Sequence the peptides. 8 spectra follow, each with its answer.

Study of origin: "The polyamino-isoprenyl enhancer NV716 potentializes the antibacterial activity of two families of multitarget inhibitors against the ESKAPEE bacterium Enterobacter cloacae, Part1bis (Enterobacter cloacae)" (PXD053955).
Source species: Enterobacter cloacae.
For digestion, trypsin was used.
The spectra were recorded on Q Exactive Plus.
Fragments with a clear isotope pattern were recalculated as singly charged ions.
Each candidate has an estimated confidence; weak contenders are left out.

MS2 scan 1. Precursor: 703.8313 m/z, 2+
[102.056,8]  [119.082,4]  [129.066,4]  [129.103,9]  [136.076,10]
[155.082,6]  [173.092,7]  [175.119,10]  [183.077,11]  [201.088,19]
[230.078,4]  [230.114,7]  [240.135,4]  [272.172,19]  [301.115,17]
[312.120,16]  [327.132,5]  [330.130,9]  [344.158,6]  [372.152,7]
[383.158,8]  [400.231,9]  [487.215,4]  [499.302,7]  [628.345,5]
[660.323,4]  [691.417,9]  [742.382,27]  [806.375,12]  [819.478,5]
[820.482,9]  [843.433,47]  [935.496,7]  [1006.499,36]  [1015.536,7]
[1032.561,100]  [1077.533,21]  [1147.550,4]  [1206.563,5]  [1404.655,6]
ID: EAEAYTNEVQPR
Confidence in the match: 99%
Peak assignments:
102.056	a1
136.076	imm Y
173.092	a2
175.119	y1
183.077	b2-H2O
201.088	b2
272.172	y2
312.120	b3-H2O
330.130	b3
383.158	b4-H2O
400.231	y3
499.302	y4
628.345	y5
742.382	y6
843.433	y7
1006.499	y8
1077.533	y9

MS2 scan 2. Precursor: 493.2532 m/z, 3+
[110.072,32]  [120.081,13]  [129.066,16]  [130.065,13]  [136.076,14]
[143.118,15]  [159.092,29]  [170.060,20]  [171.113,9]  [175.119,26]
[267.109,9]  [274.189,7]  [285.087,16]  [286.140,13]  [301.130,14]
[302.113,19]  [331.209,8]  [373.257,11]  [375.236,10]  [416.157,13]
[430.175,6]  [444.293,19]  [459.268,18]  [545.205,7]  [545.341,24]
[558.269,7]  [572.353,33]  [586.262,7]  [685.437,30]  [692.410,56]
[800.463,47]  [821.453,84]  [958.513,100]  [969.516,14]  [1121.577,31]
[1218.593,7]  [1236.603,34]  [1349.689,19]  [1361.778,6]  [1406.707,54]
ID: AGLDYHEFTAVVR
Confidence in the match: 99%
Peak assignments:
110.072	imm H
120.081	imm F
129.066	b2
136.076	imm Y
143.118	int GL-CO
171.113	int GL
175.119	y1
267.109	int HE
274.189	y2
286.140	int GLD
301.130	int YH
373.257	y3
416.157	int DYH
430.175	int YHE
444.293	y4
545.341	y5
692.410	y6
821.453	y7
958.513	y8
1121.577	y9
1218.593	y10-H2O
1236.603	y10
1349.689	y11
1406.707	y12

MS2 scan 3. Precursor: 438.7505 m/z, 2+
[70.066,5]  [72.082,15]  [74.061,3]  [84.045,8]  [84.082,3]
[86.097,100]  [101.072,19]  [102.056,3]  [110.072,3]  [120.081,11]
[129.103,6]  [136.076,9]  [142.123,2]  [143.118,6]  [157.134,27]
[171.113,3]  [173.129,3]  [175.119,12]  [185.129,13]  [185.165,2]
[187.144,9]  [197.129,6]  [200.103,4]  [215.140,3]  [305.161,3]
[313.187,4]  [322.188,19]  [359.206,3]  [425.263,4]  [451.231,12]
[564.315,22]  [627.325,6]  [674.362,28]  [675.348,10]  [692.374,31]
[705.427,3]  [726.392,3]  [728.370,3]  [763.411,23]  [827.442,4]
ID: LAQLEFR
Confidence in the match: 99%
Peak assignments:
84.045	imm E-H2O
86.097	imm L/I
101.072	imm Q
102.056	imm E
120.081	imm F
157.134	a2
175.119	y1
185.129	b2
200.103	int AQ
305.161	y2-NH3
313.187	b3
322.188	y2
451.231	y3
564.315	y4
674.362	y5-H2O
675.348	y5-NH3
692.374	y5
763.411	y6

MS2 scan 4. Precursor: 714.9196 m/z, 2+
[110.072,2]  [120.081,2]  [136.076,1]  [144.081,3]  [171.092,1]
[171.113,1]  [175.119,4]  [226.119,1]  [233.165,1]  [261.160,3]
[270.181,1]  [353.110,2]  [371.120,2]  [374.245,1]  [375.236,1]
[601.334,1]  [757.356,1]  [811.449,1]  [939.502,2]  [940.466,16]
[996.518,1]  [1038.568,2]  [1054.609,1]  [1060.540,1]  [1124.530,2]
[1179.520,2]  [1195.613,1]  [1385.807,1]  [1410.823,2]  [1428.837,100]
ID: LFIVQARPETVR
Confidence in the match: 90%
Peak assignments:
120.081	imm F
175.119	y1
233.165	a2
261.160	b2
374.245	b3
375.236	y3
601.334	y5
811.449	y7-NH3
939.502	y8-NH3
1038.568	y9-NH3
1054.609	b9
1428.837	parent

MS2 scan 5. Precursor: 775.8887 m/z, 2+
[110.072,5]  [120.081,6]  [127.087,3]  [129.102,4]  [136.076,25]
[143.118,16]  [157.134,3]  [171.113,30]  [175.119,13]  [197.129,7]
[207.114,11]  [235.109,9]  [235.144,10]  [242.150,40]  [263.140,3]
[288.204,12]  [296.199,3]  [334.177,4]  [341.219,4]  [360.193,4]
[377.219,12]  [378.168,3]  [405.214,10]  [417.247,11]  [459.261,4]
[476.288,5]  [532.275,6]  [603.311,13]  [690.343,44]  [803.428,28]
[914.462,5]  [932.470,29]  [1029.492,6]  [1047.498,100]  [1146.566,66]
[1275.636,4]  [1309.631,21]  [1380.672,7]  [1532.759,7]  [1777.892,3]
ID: GLAYVDELSADEIR
Confidence in the match: 99%
Peak assignments:
136.076	imm Y
143.118	a2
171.113	b2
175.119	y1
207.114	int AY-CO
235.109	int AY
235.144	int YV-CO
242.150	b3
263.140	int YV
288.204	y2
334.177	int AYV
377.219	a4
378.168	int YVD
405.214	b4
417.247	y3
532.275	y4
603.311	y5
690.343	y6
803.428	y7
914.462	y8-H2O
932.470	y8
1029.492	y9-H2O
1047.498	y9
1146.566	y10
1309.631	y11
1380.672	y12

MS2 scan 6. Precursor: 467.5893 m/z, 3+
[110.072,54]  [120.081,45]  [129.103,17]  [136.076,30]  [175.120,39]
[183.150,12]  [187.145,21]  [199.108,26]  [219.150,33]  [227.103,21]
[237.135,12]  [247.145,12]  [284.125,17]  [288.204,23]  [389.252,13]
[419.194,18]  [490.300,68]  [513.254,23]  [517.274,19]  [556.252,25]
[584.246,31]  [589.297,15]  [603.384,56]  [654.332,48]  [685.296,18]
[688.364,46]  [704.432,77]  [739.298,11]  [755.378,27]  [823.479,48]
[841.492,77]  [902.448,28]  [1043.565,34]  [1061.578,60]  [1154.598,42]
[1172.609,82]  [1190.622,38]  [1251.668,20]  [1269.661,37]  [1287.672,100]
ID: LPEGYHTLTLTR
Confidence in the match: 99%
Peak assignments:
110.072	imm H
136.076	imm Y
175.120	y1
183.150	a2
199.108	int PE-CO
227.103	int PE
284.125	int PEG
389.252	y3
490.300	y4
584.246	int PEGYH
603.384	y5
685.296	int PEGYHT
704.432	y6
823.479	y7-H2O
841.492	y7
1043.565	y9-H2O
1061.578	y9
1172.609	y10-H2O
1190.622	y10
1269.661	y11-H2O
1287.672	y11

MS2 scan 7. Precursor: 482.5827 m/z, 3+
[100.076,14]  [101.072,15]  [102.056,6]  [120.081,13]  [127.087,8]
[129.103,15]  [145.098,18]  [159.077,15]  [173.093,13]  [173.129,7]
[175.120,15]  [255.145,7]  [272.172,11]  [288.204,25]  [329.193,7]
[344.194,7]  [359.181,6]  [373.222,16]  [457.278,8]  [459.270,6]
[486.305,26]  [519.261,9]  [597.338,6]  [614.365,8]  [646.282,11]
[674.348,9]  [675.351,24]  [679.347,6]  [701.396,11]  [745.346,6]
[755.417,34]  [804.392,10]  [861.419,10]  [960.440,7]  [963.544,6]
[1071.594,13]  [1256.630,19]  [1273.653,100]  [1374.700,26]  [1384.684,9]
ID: ATSDRDVSQLTPR
Confidence in the match: 99%
Peak assignments:
101.072	imm Q
145.098	a2
173.093	b2
175.120	y1
255.145	y2-NH3
272.172	y2
373.222	y3
486.305	y4
597.338	y5-NH3
614.365	y5
646.282	b6
679.347	y12-NH3(2+)
701.396	y6
745.346	b7
960.440	b9
1071.594	y9
1256.630	y11-NH3
1273.653	y11
1374.700	y12

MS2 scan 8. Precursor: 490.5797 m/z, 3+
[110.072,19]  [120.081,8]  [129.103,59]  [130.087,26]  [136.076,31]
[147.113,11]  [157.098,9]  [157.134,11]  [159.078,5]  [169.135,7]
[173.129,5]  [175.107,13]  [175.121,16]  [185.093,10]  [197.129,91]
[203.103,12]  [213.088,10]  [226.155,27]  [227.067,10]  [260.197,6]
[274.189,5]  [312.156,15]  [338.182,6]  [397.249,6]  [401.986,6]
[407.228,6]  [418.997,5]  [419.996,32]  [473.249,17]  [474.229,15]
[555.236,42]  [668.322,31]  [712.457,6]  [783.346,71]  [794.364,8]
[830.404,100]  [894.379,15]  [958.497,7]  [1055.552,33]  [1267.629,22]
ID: TTPDPKPGSDEIGR
Confidence in the match: 90%
Peak assignments:
175.107	a2
175.121	y1
185.093	b2-H2O
203.103	b2
312.156	b6-NH3(2+)
830.404	y8
958.497	y9
1055.552	y10
1267.629	y12